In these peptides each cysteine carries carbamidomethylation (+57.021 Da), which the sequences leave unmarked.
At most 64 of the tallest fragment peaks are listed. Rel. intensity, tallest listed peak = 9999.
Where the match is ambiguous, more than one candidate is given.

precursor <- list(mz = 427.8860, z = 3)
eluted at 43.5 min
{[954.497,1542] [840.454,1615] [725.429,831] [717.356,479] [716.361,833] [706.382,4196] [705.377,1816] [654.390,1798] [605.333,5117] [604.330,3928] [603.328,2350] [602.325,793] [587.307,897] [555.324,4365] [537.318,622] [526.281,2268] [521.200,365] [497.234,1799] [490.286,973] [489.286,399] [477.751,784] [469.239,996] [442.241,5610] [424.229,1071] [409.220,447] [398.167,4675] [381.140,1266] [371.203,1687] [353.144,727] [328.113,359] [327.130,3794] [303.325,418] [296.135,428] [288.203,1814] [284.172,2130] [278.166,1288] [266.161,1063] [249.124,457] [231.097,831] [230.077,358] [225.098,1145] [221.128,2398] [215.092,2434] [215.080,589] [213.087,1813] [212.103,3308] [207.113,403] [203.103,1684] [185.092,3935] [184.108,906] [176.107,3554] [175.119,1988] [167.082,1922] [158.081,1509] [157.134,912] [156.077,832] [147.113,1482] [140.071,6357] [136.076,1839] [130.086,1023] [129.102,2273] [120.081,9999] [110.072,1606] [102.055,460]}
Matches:
1. ETPNDAVLASHK (0.99)
Mods: none; Elemental formula: C54H88N16O20; Explained intensity: 41%; Precursor neutral mass: 1280.636 Da
Fragment matches:
{[954.497,1542](y9) [840.454,1615](y8) [725.429,831](y7) [717.356,479](unassigned) [716.361,833](unassigned) [706.382,4196](unassigned) [705.377,1816](unassigned) [654.390,1798](y6) [605.333,5117](unassigned) [604.330,3928](unassigned) [603.328,2350](unassigned) [602.325,793](unassigned) [587.307,897](unassigned) [555.324,4365](y5) [537.318,622](y5-H2O) [526.281,2268](y10++) [521.200,365](unassigned) [497.234,1799](int PNDAV) [490.286,973](unassigned) [489.286,399](unassigned) [477.751,784](y9++) [469.239,996](y9-NH3++) [442.241,5610](y4) [424.229,1071](y4-H2O) [409.220,447](int LASH) [398.167,4675](int PNDA) [381.140,1266](unassigned) [371.203,1687](y3) [353.144,727](unassigned) [328.113,359](unassigned) [327.130,3794](int PND) [303.325,418](unassigned) [296.135,428](int ASH) [288.203,1814](unassigned) [284.172,2130](y2) [278.166,1288](y5++) [266.161,1063](y2-H2O) [249.124,457](unassigned) [231.097,831](b2) [230.077,358](unassigned) [225.098,1145](unassigned) [221.128,2398](unassigned) [215.092,2434](unassigned) [215.080,589](unassigned) [213.087,1813](b2-H2O) [212.103,3308](unassigned) [207.113,403](unassigned) [203.103,1684](a2) [185.092,3935](unassigned) [184.108,906](unassigned) [176.107,3554](unassigned) [175.119,1988](unassigned) [167.082,1922](unassigned) [158.081,1509](unassigned) [157.134,912](unassigned) [156.077,832](unassigned) [147.113,1482](y1) [140.071,6357](unassigned) [136.076,1839](unassigned) [130.086,1023](y1-NH3) [129.102,2273](y1-H2O) [120.081,9999](unassigned) [110.072,1606](imm. H) [102.055,460](a1)}

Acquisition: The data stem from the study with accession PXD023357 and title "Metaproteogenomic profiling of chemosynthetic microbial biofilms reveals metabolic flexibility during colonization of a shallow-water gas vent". Experimental condition: organism: microbial mat metagenome (Epsilon- and Gammaproteobacteria); material: filamentous microbial biofilm; setting: shallow-water marine gas vent, about 3 m depth; extract: total protein, Laemmli buffer and urea, in-gel trypsin digest; method: label-free nanoLC-MS/MS, C18, Q Exactive HF, data-dependent acquisition. Peptides were generated by digestion with trypsin.